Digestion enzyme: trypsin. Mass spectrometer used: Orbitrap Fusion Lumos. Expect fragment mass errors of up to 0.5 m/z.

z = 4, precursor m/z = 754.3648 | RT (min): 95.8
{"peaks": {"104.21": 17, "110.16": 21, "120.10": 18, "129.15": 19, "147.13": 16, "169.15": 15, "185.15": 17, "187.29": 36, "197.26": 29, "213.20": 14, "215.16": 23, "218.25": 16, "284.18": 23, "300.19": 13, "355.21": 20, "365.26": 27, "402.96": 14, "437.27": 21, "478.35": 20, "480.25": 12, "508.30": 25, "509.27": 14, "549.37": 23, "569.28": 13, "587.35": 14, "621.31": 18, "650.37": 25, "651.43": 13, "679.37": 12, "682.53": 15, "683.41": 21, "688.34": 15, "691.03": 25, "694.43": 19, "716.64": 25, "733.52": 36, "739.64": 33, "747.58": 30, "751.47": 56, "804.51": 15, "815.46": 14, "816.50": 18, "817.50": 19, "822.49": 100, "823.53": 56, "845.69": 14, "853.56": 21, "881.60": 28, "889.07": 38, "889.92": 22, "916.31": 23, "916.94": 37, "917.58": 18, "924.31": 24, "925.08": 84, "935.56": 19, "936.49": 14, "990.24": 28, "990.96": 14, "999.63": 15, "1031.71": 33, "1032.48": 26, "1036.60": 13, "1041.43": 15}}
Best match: GELHAIDM[+15.9949]DMNHIPDAAMTIATTALFAK
How sure: weak
Other possibilities: GELHAIDMDM[+15.9949]NHIPDAAMTIATTALFAK [weak]
Peak labels for the first candidate: 147.13 is y1 +K, 218.25 is y2 +A, 365.26 is y3 +F, 478.35 is y4 +L, 549.37 is y5 +A, 650.37 is y6 +T, 751.47 is y7 +T, 822.49 is y8 +A, 935.56 is y9 +I, 1036.60 is y10 +T, 187.29 is b2 +GE, 300.19 is b3 +L, 437.27 is b4 +H, 508.30 is b5 +A, 621.31 is b6 +I, 691.03 is b12²⁺, 747.58 is b13²⁺ +I, 853.56 is b15²⁺ +PD, 889.07 is b16²⁺ +A, 990.24 is b18²⁺ +AM, 129.15 is y1-H2O, 804.51 is y8-H2O, 917.58 is y9-H2O, 1031.71 is b19-H2O²⁺, 480.25 is a5, 104.21 is imm M, 110.16 is imm H, 120.10 is imm F, 651.43 is y6 iso1, 823.53 is y8 iso1, 936.49 is y9 iso1